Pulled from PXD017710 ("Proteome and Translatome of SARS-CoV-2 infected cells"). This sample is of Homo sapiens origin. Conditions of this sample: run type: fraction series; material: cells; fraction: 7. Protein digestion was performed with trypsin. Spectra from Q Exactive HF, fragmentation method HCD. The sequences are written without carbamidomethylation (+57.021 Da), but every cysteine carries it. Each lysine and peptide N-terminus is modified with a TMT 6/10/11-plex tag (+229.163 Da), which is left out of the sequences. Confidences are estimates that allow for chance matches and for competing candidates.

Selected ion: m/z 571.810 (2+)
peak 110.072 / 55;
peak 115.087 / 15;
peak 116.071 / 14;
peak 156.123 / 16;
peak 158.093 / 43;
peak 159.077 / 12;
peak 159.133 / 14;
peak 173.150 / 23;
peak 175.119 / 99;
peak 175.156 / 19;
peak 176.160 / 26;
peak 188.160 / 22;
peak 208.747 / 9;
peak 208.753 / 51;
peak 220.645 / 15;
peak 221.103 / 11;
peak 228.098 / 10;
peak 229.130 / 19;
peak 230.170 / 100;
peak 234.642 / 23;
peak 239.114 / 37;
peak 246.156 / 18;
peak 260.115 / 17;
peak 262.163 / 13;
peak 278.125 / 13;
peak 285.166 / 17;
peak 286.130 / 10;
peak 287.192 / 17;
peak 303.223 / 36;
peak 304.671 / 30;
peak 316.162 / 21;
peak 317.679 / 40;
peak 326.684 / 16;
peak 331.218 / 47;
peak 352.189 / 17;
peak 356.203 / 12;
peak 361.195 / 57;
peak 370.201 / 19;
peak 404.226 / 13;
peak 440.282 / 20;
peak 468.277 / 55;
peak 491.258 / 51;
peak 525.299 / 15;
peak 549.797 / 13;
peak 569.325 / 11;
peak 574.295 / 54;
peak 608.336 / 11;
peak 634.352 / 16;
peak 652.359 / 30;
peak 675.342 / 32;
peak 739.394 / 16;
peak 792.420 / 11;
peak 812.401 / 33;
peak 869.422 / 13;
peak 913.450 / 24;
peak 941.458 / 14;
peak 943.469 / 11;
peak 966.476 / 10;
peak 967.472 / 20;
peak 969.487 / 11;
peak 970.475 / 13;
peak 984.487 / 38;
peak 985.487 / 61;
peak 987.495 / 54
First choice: THTT[Dehydrated]SASAR (fair, 80%); or THTTS[Dehydrated]ASAR (speculative, 5%)
Protein: Phenylalanine--tRNA ligase alpha subunit (FARSA, Q9Y285); Position in protein: 326-334; Taxon: Homo sapiens; Neutral mass: 1141.605 Da
Peak labels, taking the likeliest candidate: y1 175.119; y2 246.156; y4 404.226; y5 491.258; y6 574.295; y7 675.342; y8 812.401; b1 331.218; b2 468.277; b3 569.325; b4 652.359; b4 2+ 326.684; b5 739.394; b5 2+ 370.201; y1-NH3 158.093; y2-NH3 229.130; y3-NH3 316.162; b4-H2O 634.352; b4-H2O 2+ 317.679; b5-H2O 2+ 361.195; b6-H2O 792.420; a1 303.223; a2 440.282; internal SA 159.077; internal HT-H2O 221.103; internal HT 239.114; imm. H 110.072; cleaved tag 230.170